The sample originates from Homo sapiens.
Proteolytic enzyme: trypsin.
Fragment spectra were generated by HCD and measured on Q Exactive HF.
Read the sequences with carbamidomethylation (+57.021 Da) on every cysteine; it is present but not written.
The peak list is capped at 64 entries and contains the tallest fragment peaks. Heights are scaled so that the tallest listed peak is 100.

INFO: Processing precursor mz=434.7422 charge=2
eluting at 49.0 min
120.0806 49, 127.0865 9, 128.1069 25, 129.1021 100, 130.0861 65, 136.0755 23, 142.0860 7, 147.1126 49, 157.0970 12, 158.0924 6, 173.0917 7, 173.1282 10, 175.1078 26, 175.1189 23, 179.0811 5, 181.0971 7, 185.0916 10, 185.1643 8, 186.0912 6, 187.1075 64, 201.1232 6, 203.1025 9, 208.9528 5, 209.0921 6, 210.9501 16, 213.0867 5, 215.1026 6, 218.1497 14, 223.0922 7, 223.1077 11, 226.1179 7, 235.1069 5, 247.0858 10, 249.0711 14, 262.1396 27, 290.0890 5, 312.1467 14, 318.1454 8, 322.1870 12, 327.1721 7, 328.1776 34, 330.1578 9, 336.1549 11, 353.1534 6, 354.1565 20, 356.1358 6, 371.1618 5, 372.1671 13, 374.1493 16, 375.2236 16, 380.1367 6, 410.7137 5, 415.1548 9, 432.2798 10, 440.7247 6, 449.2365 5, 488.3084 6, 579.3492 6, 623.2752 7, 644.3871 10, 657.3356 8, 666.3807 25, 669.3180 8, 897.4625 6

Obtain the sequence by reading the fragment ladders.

Precursor record: m/z 434.7422 | charge 2+ | neutral mass 867.470 Da.

Beginning at water plus a proton (19.018), read the y ions from the C-terminus:
y1 147.1126: +128.0948 = K
y2 218.1497: +71.0371 = A
y4 432.2798: +214.1301 = a gap, perhaps L/I + T
y5 579.3492: +147.0694 = F
y6 666.3807: +87.0315 = S
Step from the last y ion to MH+: 202.10 = a gap, perhaps A + M, or T + T

These singly charged ions give only part of the sequence: {202.10}SF{214.1301}AK.

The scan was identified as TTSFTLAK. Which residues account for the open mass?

202.10: TT, 202.095 by calculation
214.1301: TL, 214.132 by calculation
Peptide mass: 867.470 Da (calculated).

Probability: 99%
Peak assignments:
y1: 147.11
y2: 218.15
y4: 432.28
y5: 579.35
y6: 666.38
b2: 203.10
y1-H2O: 129.10
y1-NH3: 130.09
y2-NH3: 201.12
b2-H2O: 185.09
a2: 175.11
a3: 262.14
internal TSF-H2O: 318.15
internal TSF: 336.15
internal SFTL: 449.24
F immonium: 120.08